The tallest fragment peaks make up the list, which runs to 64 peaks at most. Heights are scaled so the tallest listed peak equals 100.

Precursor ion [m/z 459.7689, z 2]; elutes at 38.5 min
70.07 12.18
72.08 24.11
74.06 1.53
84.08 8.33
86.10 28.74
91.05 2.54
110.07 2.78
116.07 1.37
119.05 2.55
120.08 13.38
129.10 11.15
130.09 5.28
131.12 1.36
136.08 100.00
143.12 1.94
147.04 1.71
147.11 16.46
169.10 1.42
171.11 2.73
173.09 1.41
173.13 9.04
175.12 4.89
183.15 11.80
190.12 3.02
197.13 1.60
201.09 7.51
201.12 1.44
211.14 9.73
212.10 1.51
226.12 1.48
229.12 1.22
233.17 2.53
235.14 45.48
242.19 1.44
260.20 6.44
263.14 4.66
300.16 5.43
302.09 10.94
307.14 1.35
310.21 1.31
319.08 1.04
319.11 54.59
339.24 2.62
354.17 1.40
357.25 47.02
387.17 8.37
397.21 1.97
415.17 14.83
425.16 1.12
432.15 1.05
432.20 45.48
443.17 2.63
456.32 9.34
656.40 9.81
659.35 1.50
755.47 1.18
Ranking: {"YVAEVPLK": "99%"}
Formula: C44H71N9O12 | Calculated monoisotopic mass: 917.5222 Da | Precursor error: +1.1 ppm | Matched intensity: 66% | Bond coverage: 6 of 7 | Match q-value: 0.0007 | Neutral mass: 917.523 Da | Stretches of unproven order: A3-E4
Peak labels: Imm-P = 70.07 | Imm-V = 72.08 | Imm-K-17 = 84.08 | Imm-L/I = 86.10 | y1-18 = 129.10 | y1-17 = 130.09 | Imm-Y = 136.08 | VA-28 internal = 143.12 | y1 = 147.11 | VA internal = 171.11 | AE-28 internal = 173.09 | PL-28 internal = 183.15 | VP internal = 197.13 | AE internal = 201.09 | EV-28 internal = 201.12 | PL internal = 211.14 | EV internal = 229.12 | a2 = 235.14 | y2-18 = 242.19 | y2 = 260.20 | b2 = 263.14 | VAE internal = 300.16 | VPL internal = 310.21 | y3-18 = 339.24 | y3 = 357.25 | AEVP internal = 397.21 | y4 = 456.32 | y6 = 656.40 | y7 = 755.47

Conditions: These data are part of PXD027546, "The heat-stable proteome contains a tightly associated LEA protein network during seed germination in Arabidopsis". The sample was sourced from Arabidopsis thaliana. Conditions of this sample: strain: Col-0; genotype: wild type; extract: heat-stable protein fraction. Digestion: trypsin. The fragmentation method was HCD, and the measurements were made on Q Exactive HF.